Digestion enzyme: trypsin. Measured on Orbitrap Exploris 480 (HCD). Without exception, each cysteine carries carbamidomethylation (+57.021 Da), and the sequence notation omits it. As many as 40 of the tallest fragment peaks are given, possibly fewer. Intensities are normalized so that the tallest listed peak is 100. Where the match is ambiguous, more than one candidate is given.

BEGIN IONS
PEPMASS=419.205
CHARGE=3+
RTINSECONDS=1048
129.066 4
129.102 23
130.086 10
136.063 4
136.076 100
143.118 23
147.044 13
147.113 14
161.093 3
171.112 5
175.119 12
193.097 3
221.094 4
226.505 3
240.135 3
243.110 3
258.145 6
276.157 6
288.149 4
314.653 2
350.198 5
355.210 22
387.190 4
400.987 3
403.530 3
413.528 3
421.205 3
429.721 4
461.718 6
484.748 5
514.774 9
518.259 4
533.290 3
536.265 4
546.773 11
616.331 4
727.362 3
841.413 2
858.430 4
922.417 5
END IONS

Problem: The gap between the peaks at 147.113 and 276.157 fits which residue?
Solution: Spacing 129.044 -> glutamate (E), residue mass 129.043.

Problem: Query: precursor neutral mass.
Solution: Result 1254.593 Da; calc: (m/z − 1.00728) × 3.

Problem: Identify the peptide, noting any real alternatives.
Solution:
1. YGLNQM(ox)KEEK (prob. 0.99)

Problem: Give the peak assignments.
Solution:
- 136.076: immonium Y
- 143.118: internal GL-CO
- 129.102: y1-H2O
- 147.113: y1
- 546.773: y9(2+)
- 130.086: y1-NH3
- 514.774: y9-CH4SO(2+)
- 276.157: y2
- 258.145: y2-H2O
- 461.718: y7(2+)
- 171.112: internal GL
- 922.417: y7
- 858.430: y7-CH4SO
- 387.190: y3-H2O
- 429.721: y7-CH4SO(2+)
- 616.331: y5-CH4SO
- 518.259: y8(2+)
- 221.094: b2
- 243.110: internal NQ
- 193.097: a2
- 413.528: parent-NH3(3+)
- 533.290: y4